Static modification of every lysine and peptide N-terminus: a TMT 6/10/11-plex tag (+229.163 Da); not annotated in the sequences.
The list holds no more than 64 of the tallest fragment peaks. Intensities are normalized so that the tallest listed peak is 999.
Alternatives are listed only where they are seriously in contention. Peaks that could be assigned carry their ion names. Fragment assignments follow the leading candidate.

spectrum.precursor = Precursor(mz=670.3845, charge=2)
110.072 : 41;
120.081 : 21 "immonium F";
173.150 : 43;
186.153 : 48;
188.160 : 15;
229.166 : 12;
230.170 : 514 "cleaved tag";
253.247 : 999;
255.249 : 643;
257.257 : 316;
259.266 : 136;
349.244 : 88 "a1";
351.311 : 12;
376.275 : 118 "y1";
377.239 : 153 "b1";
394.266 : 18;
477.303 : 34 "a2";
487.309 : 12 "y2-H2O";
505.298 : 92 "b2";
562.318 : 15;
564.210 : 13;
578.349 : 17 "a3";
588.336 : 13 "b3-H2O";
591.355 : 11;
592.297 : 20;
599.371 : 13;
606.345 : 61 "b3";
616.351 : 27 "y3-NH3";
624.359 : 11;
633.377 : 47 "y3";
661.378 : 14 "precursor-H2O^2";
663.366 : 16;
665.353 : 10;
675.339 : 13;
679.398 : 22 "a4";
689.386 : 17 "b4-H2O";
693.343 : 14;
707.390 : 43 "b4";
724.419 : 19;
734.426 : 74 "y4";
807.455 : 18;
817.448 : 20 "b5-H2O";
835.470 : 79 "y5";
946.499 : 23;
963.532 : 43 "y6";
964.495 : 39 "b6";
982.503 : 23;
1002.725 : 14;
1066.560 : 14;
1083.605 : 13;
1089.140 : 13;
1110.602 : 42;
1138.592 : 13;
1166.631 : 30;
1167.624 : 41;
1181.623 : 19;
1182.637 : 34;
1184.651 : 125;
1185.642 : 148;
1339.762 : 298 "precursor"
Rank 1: FQTTQEK
Assignment confidence: 99%
Chemical formula: C54[13C]8H100N12[15N]2O18; Theoretical neutral mass: 1338.7549 Da; Mass error: -0.3 ppm; Matched intensity: 38%; Backbone bonds with an ion: 5 of 6; Measured neutral mass: 1338.754 Da

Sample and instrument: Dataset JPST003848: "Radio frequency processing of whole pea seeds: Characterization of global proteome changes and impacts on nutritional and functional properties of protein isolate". The sample analysed here came from Lathyrus oleraceus subsp. oleraceus. Conditions of this sample: material: seed protein isolate. Protease: trypsin. MS instrument: Q Exactive.